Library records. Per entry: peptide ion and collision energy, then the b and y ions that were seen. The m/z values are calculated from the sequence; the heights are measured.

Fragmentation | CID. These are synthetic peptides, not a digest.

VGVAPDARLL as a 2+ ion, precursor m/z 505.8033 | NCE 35
(157.097 m/z, 1) b_2; (256.166 m/z, 12) b_3; (327.203 m/z, 26) b_4; (342.706 m/z, 18) y_6^2; (378.224 m/z, 12) y_7^2
(383.714 m/z, 3) b_8^2; (401.287 m/z, 1) y_3; (424.255 m/z, 1) b_5; (427.758 m/z, 6) y_8^2; (440.256 m/z, 19) b_9^2
(456.269 m/z, 5) y_9^2; (472.324 m/z, 6) y_4; (539.282 m/z, 1) b_6; (587.351 m/z, 2) y_5; (684.404 m/z, 100) y_6
(755.441 m/z, 26) y_7; (766.421 m/z, 3) b_8; (854.509 m/z, 2) y_8; (879.505 m/z, 9) b_9; (911.531 m/z, 3) y_9

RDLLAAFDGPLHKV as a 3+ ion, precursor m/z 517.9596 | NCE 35
(246.181 m/z, 15) y_2; (248.666 m/z, 1) y_4^2; (249.655 m/z, 1) b_4^2; (272.135 m/z, 2) b_2; (285.174 m/z, 3) b_5^2
(297.192 m/z, 9) y_5^2; (320.692 m/z, 8) b_6^2; (325.703 m/z, 100) y_6^2; (383.240 m/z, 26) y_3; (385.219 m/z, 8) b_3
(394.227 m/z, 8) b_7^2; (451.740 m/z, 38) b_8^2; (456.751 m/z, 39) y_8^2; (480.251 m/z, 17) b_9^2; (492.269 m/z, 32) y_9^2
(496.324 m/z, 36) y_4; (498.303 m/z, 30) b_4; (527.788 m/z, 6) y_10^2; (528.777 m/z, 4) b_10^2; (569.341 m/z, 42) b_5
(584.330 m/z, 1) y_11^2; (585.319 m/z, 4) b_11^2; (593.377 m/z, 17) y_5; (640.378 m/z, 99) b_6; (640.872 m/z, 30) y_12^2
(650.398 m/z, 31) y_6; (653.849 m/z, 29) b_12^2; (698.385 m/z, 3) y_13^2; (717.896 m/z, 59) b_13^2; (765.425 m/z, 36) y_7
(787.446 m/z, 14) b_7; (902.473 m/z, 43) b_8; (912.494 m/z, 11) y_8; (959.495 m/z, 6) b_9; (983.531 m/z, 4) y_9
(1169.631 m/z, 3) b_11

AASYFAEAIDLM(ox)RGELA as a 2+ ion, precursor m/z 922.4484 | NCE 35
(540.245 m/z, 3) b_5; (545.304 m/z, 7) y_5; (611.282 m/z, 2) b_6; (652.829 m/z, 2) y_12^2; (692.340 m/z, 6) y_6
(726.364 m/z, 2) y_13^2; (728.350 m/z, 4) b_13^2; (740.325 m/z, 8) b_7; (756.861 m/z, 10) b_14^2; (805.424 m/z, 9) y_7
(807.895 m/z, 21) y_14^2; (811.362 m/z, 11) b_8; (821.383 m/z, 100) b_15^2; (851.411 m/z, 8) y_15^2; (877.925 m/z, 92) b_16^2
(886.930 m/z, 15) y_16^2; (1033.535 m/z, 10) y_9; (1039.473 m/z, 6) b_10; (1104.572 m/z, 8) y_10; (1152.557 m/z, 5) b_11
(1233.614 m/z, 5) y_11; (1299.593 m/z, 4) b_12; (1304.651 m/z, 2) y_12; (1455.694 m/z, 6) b_13; (1512.715 m/z, 3) b_14
(1641.758 m/z, 7) b_15

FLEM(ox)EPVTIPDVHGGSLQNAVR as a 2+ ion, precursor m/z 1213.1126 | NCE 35
(537.238 m/z, 1) b_4; (587.326 m/z, 1) y_5; (666.280 m/z, 3) b_5; (782.416 m/z, 1) y_15^2; (787.442 m/z, 1) y_7
(844.464 m/z, 3) y_8; (862.401 m/z, 7) b_7; (863.411 m/z, 2) b_16^2; (880.476 m/z, 9) y_17^2; (901.485 m/z, 14) y_9
(944.997 m/z, 4) y_18^2; (963.449 m/z, 4) b_8; (1018.515 m/z, 4) y_19^2; (1038.544 m/z, 13) y_10; (1041.004 m/z, 2) b_19^2
(1076.533 m/z, 12) b_9; (1083.036 m/z, 4) y_20^2; (1137.612 m/z, 25) y_11; (1139.578 m/z, 2) y_21^2; (1173.586 m/z, 3) b_10
(1252.639 m/z, 2) y_12; (1288.613 m/z, 3) b_11; (1349.692 m/z, 100) y_13; (1387.681 m/z, 1) b_12; (1462.776 m/z, 8) y_14
(1524.740 m/z, 7) b_13; (1563.824 m/z, 15) y_15; (1581.762 m/z, 1) b_14; (1638.783 m/z, 1) b_15; (1662.892 m/z, 1) y_16
(1759.945 m/z, 14) y_17; (1838.899 m/z, 1) b_17

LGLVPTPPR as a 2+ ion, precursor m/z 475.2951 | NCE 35
(235.640 m/z, 2) y_4^2; (284.197 m/z, 17) b_3; (333.700 m/z, 3) y_6^2; (369.224 m/z, 2) y_3; (383.265 m/z, 46) b_4
(567.325 m/z, 100) y_5; (581.366 m/z, 1) b_6; (666.393 m/z, 4) y_6

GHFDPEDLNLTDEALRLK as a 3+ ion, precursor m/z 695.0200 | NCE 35
(195.088 m/z, 1) b_2; (260.197 m/z, 1) y_2; (342.156 m/z, 5) b_3; (365.235 m/z, 3) y_6^2; (399.656 m/z, 1) b_7^2
(416.298 m/z, 2) y_3; (456.198 m/z, 2) b_8^2; (457.183 m/z, 9) b_4; (473.272 m/z, 3) y_8^2; (513.220 m/z, 3) b_9^2
(529.382 m/z, 3) y_4; (529.814 m/z, 2) y_9^2; (554.236 m/z, 1) b_5; (569.762 m/z, 5) b_10^2; (586.835 m/z, 4) y_10^2
(600.419 m/z, 5) y_5; (620.286 m/z, 4) b_11^2; (643.377 m/z, 12) y_11^2; (677.799 m/z, 13) b_12^2; (683.278 m/z, 72) b_6
(700.891 m/z, 1) y_12^2; (729.462 m/z, 4) y_6; (742.320 m/z, 1) b_13^2; (765.412 m/z, 2) y_13^2; (777.839 m/z, 3) b_14^2
(798.305 m/z, 6) b_7; (813.938 m/z, 67) y_14^2; (834.381 m/z, 2) b_15^2; (844.489 m/z, 6) y_7; (871.452 m/z, 32) y_15^2
(911.389 m/z, 12) b_8; (912.432 m/z, 5) b_16^2; (945.536 m/z, 100) y_8; (968.974 m/z, 4) b_17^2; (1025.432 m/z, 4) b_9
(1058.620 m/z, 2) y_9; (1138.516 m/z, 1) b_10; (1172.663 m/z, 2) y_10; (1354.591 m/z, 1) b_12

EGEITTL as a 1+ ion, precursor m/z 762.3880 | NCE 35
(233.150 m/z, 3) y_2; (316.114 m/z, 29) b_3; (334.197 m/z, 20) y_3; (429.198 m/z, 41) b_4; (447.281 m/z, 9) y_4
(530.246 m/z, 82) b_5; (576.324 m/z, 3) y_5; (631.293 m/z, 100) b_6